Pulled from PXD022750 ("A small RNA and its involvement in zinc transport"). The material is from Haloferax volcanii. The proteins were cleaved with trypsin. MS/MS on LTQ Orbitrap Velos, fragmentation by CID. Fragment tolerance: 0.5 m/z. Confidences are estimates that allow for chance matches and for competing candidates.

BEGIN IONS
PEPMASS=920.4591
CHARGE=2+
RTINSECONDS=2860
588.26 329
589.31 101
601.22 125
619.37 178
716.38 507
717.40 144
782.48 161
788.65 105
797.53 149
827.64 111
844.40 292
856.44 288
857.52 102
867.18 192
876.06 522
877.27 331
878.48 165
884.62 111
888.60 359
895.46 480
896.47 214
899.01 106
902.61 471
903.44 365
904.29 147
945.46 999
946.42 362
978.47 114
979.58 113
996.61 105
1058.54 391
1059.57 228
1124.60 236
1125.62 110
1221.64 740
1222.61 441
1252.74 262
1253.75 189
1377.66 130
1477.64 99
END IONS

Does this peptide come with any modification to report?
No, nothing to report.

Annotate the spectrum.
{"y6": 588.26, "y7": 716.38, "y8": 844.40, "y9": 945.46, "y10": 1058.54, "y11": 1221.64, "y13": 1377.66, "y15²⁺": 797.53, "b6": 619.37, "b7": 782.48, "b8": 895.46, "b9": 996.61, "b10": 1124.60, "b11": 1252.74, "b16²⁺": 876.06, "b6-H2O": 601.22, "b9-H2O": 978.47, "y6+i": 589.31, "y7+i": 717.40, "b8+i": 896.47, "y9+i": 946.42, "y10+i": 1059.57, "b10+i": 1125.62, "y11+i": 1222.61, "b11+i": 1253.75}

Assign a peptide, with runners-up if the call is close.
1. VFTDGVYITQKPQTGDA | 0.99

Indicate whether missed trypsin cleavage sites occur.
No.